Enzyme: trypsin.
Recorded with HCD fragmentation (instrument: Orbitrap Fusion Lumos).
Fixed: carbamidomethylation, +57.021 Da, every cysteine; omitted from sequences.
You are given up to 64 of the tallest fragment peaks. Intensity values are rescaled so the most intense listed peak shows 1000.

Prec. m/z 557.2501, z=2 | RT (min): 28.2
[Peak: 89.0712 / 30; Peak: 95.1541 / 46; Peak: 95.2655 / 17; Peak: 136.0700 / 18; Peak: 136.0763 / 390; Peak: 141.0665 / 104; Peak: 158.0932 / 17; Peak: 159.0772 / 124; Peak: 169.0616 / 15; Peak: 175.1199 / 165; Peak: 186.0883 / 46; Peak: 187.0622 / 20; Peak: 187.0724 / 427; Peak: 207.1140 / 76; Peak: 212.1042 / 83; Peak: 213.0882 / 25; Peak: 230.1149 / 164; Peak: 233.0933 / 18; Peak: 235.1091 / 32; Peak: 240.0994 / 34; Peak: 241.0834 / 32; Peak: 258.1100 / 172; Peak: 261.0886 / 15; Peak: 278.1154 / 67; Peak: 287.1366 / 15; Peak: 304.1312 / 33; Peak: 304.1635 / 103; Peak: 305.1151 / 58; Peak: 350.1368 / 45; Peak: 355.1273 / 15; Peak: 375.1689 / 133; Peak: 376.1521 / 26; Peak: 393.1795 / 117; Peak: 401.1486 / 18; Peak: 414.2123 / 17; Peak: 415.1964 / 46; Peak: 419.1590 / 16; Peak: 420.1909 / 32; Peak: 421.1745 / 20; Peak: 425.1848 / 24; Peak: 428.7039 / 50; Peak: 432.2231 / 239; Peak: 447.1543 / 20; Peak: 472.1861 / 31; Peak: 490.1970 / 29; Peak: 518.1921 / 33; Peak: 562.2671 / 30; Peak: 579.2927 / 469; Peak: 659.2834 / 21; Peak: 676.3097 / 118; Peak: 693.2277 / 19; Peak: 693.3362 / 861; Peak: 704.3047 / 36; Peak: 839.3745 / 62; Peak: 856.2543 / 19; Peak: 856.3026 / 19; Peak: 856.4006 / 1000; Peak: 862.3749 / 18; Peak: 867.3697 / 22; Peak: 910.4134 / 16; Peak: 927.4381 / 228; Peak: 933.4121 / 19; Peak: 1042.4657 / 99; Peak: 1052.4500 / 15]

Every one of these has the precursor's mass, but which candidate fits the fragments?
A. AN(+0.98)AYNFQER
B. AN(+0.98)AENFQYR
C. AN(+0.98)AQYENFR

A
For the b and y ions, the match counts are 12 for A, 7 for B and 7 for C.

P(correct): 99%
Explained peaks: imm. Y 136.0763; y(1)-NH3 158.0932; a(2) 159.0772; b(2)-H2O 169.0616; y(1) 175.1199; b(2) 187.0724; int. AY-CO 207.1140; a(3) 230.1149; int. AY 235.1091; b(3)-H2O 240.0994; b(3)-NH3 241.0834; b(3) 258.1100; int. YN 278.1154; y(2)-NH3 287.1366; y(2) 304.1635; int. N(+0.98)AY 350.1368; a(4) 393.1795; y(3)-H2O 414.2123; y(3)-NH3 415.1964; y(6)-NH3(2+) 420.1909; b(4) 421.1745; int. YNF 425.1848; y(6)(2+) 428.7039; y(3) 432.2231; b(5)-NH3 518.1921; y(4)-NH3 562.2671; y(4) 579.2927; y(5)-NH3 676.3097; y(5) 693.3362; y(6)-NH3 839.3745; y(6) 856.4006; y(7)-NH3 910.4134; y(7) 927.4381; y(8) 1042.4657